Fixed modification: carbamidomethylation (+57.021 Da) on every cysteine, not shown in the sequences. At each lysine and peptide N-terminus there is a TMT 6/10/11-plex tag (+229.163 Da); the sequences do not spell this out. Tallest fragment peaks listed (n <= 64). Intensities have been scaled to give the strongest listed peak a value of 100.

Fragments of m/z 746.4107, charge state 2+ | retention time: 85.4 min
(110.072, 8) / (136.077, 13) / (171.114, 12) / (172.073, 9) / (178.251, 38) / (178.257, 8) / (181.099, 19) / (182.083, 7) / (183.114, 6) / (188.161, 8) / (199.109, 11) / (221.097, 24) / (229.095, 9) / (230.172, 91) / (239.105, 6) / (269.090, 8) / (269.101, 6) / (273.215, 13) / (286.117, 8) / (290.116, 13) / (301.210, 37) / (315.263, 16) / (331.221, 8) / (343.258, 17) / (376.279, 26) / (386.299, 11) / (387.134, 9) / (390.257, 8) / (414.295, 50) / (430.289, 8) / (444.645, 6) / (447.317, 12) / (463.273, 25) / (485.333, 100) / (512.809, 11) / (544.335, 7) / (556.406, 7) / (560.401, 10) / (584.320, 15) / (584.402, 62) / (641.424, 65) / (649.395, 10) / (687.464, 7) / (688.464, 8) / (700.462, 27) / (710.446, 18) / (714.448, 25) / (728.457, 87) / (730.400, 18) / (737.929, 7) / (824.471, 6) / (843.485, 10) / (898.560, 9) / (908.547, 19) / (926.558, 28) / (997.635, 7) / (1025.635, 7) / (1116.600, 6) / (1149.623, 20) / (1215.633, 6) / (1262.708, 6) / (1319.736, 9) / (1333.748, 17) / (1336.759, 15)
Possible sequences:
1) AIAVGSPTVNNGY, probability 99%
Elemental formula: C63[13C]4H107N16[15N]O21
Theoretical neutral mass: 1490.7932 Da
Source protein: Beta-lactamase domain protein (Dhaf_1187, B8G130)
Protein's organism: Desulfitobacterium hafniense
Cleavage: one end was not made by the enzyme
Residues the ladder does not order: P7-T8
Fragment matches:
485.333  b3
230.172  cleaved tag
728.457  b6
641.424  b5
584.402  b4
414.295  b2
301.210  b1
926.558  b8
700.462  a6
181.099  internal-PT-H2O
908.547  b8-H2O
710.446  b6-H2O
136.077  imm. Y
273.215  a1
171.114  internal-AV
199.109  internal-PT
386.299  a2
229.095  internal-NN
898.560  a8
172.073  internal-NG
286.117  internal-NNG
182.083  y1
556.406  a4
1025.635  b9
997.635  a9
239.105  y2

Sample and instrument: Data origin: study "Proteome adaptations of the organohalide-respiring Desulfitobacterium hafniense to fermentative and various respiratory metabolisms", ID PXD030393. The material is from Desulfitobacterium hafniense DCB-2. Sample conditions: strain: DCB-2; material: cells; extract: OFF-Gel peptide fraction; fraction: 04. The sample was digested using trypsin. Fragmentation was carried out by HCD, with Orbitrap Fusion Lumos as the instrument.